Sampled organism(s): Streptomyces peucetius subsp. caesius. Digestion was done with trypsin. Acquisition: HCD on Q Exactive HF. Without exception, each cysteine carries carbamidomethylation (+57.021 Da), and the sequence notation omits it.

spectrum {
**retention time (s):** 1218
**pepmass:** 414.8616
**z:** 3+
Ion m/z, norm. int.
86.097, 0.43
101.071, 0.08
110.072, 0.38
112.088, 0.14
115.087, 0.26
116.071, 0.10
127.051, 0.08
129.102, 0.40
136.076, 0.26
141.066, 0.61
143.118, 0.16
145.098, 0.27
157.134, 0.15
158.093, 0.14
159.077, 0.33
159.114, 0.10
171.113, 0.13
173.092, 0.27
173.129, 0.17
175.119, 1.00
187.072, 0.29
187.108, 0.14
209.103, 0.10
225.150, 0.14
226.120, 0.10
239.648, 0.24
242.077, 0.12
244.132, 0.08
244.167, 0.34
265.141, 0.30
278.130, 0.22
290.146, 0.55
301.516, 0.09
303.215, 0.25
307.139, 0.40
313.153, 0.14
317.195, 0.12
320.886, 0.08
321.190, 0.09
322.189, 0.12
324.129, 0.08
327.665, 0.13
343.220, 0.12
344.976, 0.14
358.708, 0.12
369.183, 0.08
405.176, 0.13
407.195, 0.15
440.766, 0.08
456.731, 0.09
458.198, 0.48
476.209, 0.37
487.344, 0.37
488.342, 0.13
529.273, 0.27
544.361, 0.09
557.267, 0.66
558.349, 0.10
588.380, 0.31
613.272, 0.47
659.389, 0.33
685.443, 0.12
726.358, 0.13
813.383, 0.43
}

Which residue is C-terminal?
R = arginine.

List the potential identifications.
ADGSVSIHADDR
Confidence: very high, 99%

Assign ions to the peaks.
L/I immonium	86.097
H immonium	110.072
R-NH3 immonium	112.088
y1-NH3	158.093
a2	159.077
y1	175.119
b2	187.072
int GSV-H2O	226.120
int GSV	244.132
y2	290.146
y5 2+	307.139
int IHA	322.189
int HAD	324.129
y3	405.176
y7 2+	407.195
y8 2+	456.731
y4-H2O	458.198
y4	476.209
y5	613.272
y6	726.358
y7	813.383

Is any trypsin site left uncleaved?
No.

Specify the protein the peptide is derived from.
Endonuclease NucS (nucS, A0ABY6IBR6), residues 31 to 42.

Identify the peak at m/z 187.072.
m/z 187.072 is identified as b2, representing the first 2 residues (AD), charge 1+.